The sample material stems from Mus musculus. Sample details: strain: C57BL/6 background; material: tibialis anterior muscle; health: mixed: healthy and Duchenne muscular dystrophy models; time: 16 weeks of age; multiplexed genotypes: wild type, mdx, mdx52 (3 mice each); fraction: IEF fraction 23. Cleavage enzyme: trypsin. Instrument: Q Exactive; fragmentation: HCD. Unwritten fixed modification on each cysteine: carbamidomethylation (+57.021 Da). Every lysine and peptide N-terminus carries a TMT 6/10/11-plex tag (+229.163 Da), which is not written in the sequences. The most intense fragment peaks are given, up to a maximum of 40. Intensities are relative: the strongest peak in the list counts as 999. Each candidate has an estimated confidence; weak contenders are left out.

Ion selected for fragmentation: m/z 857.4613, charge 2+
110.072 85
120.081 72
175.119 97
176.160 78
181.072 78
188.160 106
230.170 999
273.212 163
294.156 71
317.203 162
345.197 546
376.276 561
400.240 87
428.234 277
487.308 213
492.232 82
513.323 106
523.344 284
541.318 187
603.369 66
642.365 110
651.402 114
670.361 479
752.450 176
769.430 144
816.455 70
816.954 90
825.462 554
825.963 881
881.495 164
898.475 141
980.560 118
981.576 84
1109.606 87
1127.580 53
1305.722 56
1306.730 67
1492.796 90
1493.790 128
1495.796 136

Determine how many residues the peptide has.
10 residues long.

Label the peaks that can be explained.
376.276 y1 +K | 523.344 y2 +F | 651.402 y3 +Q | 752.450 y4 +T | 881.495 y5 +E | 980.560 y6 +V | 1109.606 y7 +E | 345.197 b1 +D | 492.232 b2 +M(ox) | 1305.722 y9-CH4SO | 428.234 b2-CH4SO | 541.318 b3-CH4SO | 670.361 b4-CH4SO | 769.430 b5-CH4SO | 898.475 b6-CH4SO | 1127.580 b8-CH4SO | 317.203 a1 | 825.462 prec-CH4SO(2+) | 120.081 immonium F | 230.170 whole tag | 825.963 prec-CH4SO(2+)+i | 1306.730 y9-CH4SO+i

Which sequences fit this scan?
DM(ox)IEVETQFK
Certainty: 99%
Could also be: none

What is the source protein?
Endoplasmic reticulum aminopeptidase 1 (Erap1, Q9EQH2), residues 680 to 689.

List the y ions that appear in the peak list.
y1, y2, y3, y4, y5, y6 and y7.